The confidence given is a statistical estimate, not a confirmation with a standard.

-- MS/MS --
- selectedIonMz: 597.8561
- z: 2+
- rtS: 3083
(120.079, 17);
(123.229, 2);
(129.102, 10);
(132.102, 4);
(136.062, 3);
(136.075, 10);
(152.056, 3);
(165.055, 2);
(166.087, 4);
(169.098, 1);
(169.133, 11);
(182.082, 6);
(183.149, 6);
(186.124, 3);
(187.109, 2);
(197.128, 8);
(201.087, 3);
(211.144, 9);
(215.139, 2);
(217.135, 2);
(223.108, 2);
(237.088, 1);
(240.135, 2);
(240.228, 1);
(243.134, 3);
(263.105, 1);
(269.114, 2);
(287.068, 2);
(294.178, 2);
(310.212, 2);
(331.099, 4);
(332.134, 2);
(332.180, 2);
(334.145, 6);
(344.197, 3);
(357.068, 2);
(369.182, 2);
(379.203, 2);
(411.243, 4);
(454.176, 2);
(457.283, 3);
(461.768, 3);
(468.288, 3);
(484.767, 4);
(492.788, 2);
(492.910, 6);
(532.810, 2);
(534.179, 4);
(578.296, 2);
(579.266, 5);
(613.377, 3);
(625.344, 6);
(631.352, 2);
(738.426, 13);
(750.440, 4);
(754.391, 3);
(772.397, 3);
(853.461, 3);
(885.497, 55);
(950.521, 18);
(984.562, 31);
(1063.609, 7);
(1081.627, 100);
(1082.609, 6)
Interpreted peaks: 120.079 is immonium F, 132.102 is y1, 169.133 is internal PV-CO, 183.149 is a2, 197.128 is internal PV, 201.087 is internal AE, 211.144 is b2, 243.134 is y2-H2O, 310.212 is b3, 332.180 is y3, 344.197 is internal PVF, 457.283 is b4, 492.788 is y8^2, 625.344 is y5, 738.426 is y6, 750.440 is internal PVFLRH, 885.497 is y7, 984.562 is y8, 1063.609 is b9, 1081.627 is y9
Top hit: IPVFLRHAEL, probability 0.99
Modified residues: none
Formula: C57H91N15O13
Monoisotopic mass: 1193.6921 Da
Backbone bonds with an ion: 7 of 9
Observed mass: 1193.698 Da

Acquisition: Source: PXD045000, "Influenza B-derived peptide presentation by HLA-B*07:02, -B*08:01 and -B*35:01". Organism of origin: Homo sapiens. These peptides were analyzed without prior protease digestion. Which instrument? Q Exactive.